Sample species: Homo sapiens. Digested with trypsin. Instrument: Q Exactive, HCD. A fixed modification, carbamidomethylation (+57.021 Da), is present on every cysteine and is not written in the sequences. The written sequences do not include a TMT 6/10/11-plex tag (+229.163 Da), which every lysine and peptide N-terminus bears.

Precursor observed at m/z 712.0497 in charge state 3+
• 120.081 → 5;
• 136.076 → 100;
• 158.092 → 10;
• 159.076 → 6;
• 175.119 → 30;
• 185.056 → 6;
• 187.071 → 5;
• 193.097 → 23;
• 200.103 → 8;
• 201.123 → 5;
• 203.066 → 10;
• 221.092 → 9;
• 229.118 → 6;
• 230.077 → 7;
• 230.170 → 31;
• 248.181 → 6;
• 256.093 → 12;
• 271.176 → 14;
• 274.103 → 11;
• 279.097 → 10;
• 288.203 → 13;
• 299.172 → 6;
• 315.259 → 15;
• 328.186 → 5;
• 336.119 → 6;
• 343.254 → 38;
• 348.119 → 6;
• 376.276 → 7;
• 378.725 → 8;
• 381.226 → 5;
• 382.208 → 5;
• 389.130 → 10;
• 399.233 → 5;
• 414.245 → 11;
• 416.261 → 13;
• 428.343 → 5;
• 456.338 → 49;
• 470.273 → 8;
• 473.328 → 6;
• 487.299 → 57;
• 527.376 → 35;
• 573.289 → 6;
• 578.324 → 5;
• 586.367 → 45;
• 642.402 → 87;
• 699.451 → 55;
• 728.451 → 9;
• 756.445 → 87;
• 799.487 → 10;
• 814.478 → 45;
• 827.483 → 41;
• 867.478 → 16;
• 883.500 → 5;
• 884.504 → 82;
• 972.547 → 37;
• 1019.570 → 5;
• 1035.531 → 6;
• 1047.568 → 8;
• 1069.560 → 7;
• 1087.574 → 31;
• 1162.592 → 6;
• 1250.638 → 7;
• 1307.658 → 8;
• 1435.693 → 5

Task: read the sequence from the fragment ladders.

Precursor m/z 712.0497 at 3+ works out to 2133.127 Da neutral mass.

Take water plus a proton (19.018) as the start and read the y series from the C-terminus:
y1 175.119: +156.101 = R
y2 288.203: +113.084 = L/I
y3 416.261: +128.058 = Q
y4 487.299: +71.038 = A
y5 586.367: +99.068 = V
y6 699.451: +113.084 = L/I
y7 814.478: +115.027 = D
y9 972.547: +158.069 = perhaps A + S, or G + T (order unknown)
y10 1087.574: +115.027 = D
y11 1250.638: +163.064 = Y
y12 1307.658: +57.020 = G
Remainder from the last y ion to MH+: 826.48 = a gap (residues unknown)

b-ion series, N-terminus onward, starting at 1.007 (a proton):
b1 343.254: +342.247 = L/I with the terminal +229.16
b2 456.338: +113.084 = L/I
b3 527.376: +71.038 = A
b4 642.402: +115.026 = D
b5 756.445: +114.043 = N
b6 827.483: +71.038 = A
b7 884.504: +57.021 = G
b8 1047.568: +163.064 = Y
b9 1162.592: +115.024 = D
b? 1435.693: +273.101 = perhaps C(+57.02) + L/I, or S + W (order unknown)

Partial sequence: LLADNAGYD[158.069 Da]DLVAQLR. L is written for L/I.

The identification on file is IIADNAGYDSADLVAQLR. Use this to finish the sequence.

158.069 = SA (calculated 158.069)
Calculated mass 2133.127 Da; observed 2133.127 Da.

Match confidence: 99%
Annotated peaks:
* 136.076 = Imm-Y
* 158.092 = y1-NH3
* 159.076 = internal-SA
* 175.119 = y1
* 185.056 = internal-DS-H2O
* 187.071 = internal-AD
* 193.097 = internal-GY-CO
* 200.103 = internal-AQ
* 201.123 = internal-DL-CO
* 203.066 = internal-DS
* 221.092 = internal-GY
* 229.118 = internal-DL
* 230.077 = internal-DN
* 230.170 = intact tag
* 256.093 = internal-DSA-H2O
* 271.176 = y2-NH3
* 274.103 = internal-DSA
* 279.097 = internal-YD
* 288.203 = y2
* 299.172 = internal-VAQ
* 315.259 = a1
* 328.186 = internal-DLV
* 336.119 = internal-GYD
* 343.254 = b1
* 389.130 = internal-DSAD
* 399.233 = y3-NH3
* 416.261 = y3
* 428.343 = a2
* 456.338 = b2
* 470.273 = y4-NH3
* 487.299 = y4
* 527.376 = b3
* 586.367 = y5
* 642.402 = b4
* 699.451 = y6
* 728.451 = a5
* 756.445 = b5
* 799.487 = a6
* 814.478 = y7
* 827.483 = b6
* 867.478 = b7-NH3
* 884.504 = b7
* 972.547 = y9
* 1019.570 = a8
* 1047.568 = b8
* 1069.560 = y10-H2O
* 1087.574 = y10
* 1162.592 = b9
* 1250.638 = y11
* 1307.658 = y12
* 1435.693 = b12